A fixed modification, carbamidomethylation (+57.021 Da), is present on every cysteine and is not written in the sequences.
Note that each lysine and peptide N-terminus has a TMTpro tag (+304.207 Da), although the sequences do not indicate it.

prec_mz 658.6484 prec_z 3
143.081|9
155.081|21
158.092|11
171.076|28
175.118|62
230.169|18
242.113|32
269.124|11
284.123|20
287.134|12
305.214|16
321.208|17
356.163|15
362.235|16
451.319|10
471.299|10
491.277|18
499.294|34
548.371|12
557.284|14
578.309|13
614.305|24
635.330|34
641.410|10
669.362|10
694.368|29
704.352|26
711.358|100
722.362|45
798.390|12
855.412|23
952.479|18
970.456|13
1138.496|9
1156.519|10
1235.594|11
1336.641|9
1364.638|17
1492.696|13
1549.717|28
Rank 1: GESGSPGENGSPGPMGPR
Probability correct: 0.99
Monoisotopic mass: 1972.9233 Da
Precursor mass error: +0.0 ppm
Explained intensity: 63%
From protein: Collagen alpha-1(II) chain (Col2a1, P28481)
Taxon: Mus musculus
Measured neutral mass: 1972.923 Da
Explained peaks: 155.08 PG internal | 158.09 y_1-NH3 | 175.12 y_1 | 242.11 GSP internal | 284.12 PGE internal | 305.21 tag ion | 362.24 b_1 | 491.28 b_2 | 557.28 y_5 | 578.31 b_3 | 614.31 y_6 | 635.33 b_4 | 694.37 a_5 | 704.35 b_5-H2O | 711.36 y_7 | 722.36 b_5 | 798.39 y_8 | 855.41 y_9 | 1138.50 y_12-NH3

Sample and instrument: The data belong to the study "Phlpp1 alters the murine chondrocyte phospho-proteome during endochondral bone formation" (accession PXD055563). This one is from Mus musculus. Experimental condition: material: chondrocytes; extract: total protein (unenriched); fraction: 11. Proteins were subjected to digestion with trypsin. Data acquired on Orbitrap Fusion Lumos.